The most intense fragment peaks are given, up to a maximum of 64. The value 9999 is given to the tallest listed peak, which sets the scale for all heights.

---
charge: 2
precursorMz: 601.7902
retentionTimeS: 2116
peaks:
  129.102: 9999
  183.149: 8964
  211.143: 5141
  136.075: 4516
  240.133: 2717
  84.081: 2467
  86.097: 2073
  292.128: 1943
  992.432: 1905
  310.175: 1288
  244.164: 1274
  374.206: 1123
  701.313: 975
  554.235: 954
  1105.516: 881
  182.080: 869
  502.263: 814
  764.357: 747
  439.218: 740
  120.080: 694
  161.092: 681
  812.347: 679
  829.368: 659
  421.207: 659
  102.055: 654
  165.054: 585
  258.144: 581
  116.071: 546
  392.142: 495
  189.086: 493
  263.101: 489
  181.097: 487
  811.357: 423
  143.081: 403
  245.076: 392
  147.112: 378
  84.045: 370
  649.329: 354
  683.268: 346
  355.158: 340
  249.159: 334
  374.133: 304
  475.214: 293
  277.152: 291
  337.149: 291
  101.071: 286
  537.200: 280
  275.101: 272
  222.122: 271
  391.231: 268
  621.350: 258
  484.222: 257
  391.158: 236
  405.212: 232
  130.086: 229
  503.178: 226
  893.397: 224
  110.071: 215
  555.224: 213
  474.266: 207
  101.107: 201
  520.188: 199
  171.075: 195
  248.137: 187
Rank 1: PLYQFDEKY
Est. probability: 99%
Other possibilities: n/a
PTMs: none; Explained intensity: 70%; Protein: Myeloid-associated differentiation marker (MYADM, Q96S97); Location: 259-267; Precursor neutral mass: 1201.566 Da; Residues the ladder does not order: none
Peak identities: 84.05: Imm-E-H2O, 84.08: Imm-K-NH3, 86.10: Imm-L/I, 101.07: Imm-Q, 101.11: Imm-K, 102.06: Imm-E, 120.08: Imm-F, 136.08: Imm-Y, 182.08: y1+, 183.15: a2+, 211.14: b2+, 240.13: EK-H2O internal, 245.08: DE internal, 249.16: LY-CO internal, 258.14: EK internal, 263.10: FD internal, 277.15: LY internal, 292.13: YQ internal, 310.18: y2+, 374.13: FDE-H2O internal, 374.21: b3+, 391.16: QFD internal, 392.14: FDE internal, 405.21: LYQ internal, 421.21: y3-H2O+, 439.22: y3+, 474.27: a4+, 502.26: b4+, 649.33: b5+, 701.31: y5+, 764.36: b6+, 811.36: y6-H2O+, 812.35: y6-NH3+, 829.37: y6+, 893.40: b7+, 992.43: y7+, 1105.52: y8+

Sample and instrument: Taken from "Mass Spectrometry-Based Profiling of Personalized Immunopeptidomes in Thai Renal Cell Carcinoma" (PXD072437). This one is from Homo sapiens. Sample details: material: kidney tumour tissue; clinical group: renal cell carcinoma; extract: HLA class I immunopeptides (W6/32 immunoprecipitation); fraction: 3. Protease: none. The mass spectrometer used for acquisition was Q Exactive HF.